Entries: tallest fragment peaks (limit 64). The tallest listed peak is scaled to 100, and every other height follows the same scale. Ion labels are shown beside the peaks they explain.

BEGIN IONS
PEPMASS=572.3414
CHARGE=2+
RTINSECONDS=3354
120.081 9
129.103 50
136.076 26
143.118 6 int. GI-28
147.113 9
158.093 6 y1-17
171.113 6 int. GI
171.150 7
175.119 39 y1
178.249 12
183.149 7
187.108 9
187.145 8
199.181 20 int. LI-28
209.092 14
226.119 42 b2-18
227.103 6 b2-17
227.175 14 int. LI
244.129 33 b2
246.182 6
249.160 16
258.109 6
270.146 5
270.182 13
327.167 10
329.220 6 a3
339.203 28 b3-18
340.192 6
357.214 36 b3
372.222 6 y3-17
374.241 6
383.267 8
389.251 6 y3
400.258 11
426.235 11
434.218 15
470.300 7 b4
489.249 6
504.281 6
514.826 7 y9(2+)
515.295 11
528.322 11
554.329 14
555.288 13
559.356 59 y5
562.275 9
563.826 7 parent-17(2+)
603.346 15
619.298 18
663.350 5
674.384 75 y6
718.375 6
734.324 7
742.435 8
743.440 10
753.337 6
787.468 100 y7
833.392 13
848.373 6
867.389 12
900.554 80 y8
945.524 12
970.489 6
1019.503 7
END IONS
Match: DKLIDGILTR (confidence 0.99)
PTMs: none
Matched intensity: 56%
Bonds covered: 7 of 9
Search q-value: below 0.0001
Precursor neutral mass: 1142.668 Da
Probable co-eluting peptide: HLHTPLSVDDVESLR/3 at m/z 573.30, with 504.28 y4; 603.35 y5; 718.38 y6; 1019.50 y9

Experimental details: Sample species: Moorella thermoacetica ATCC 39073. Proteins extracted with 1% SDS and 8 M urea, sonicated, trypsin digested, C18 spin column cleanup; EASY-nano-LC 1200 coupled to Orbitrap Fusion Lumos, DDA, label-free. Sample details: strain: ATCC 39073. Proteins were subjected to digestion with trypsin. Peptides were fragmented with HCD and the spectra were recorded on Orbitrap Fusion Lumos.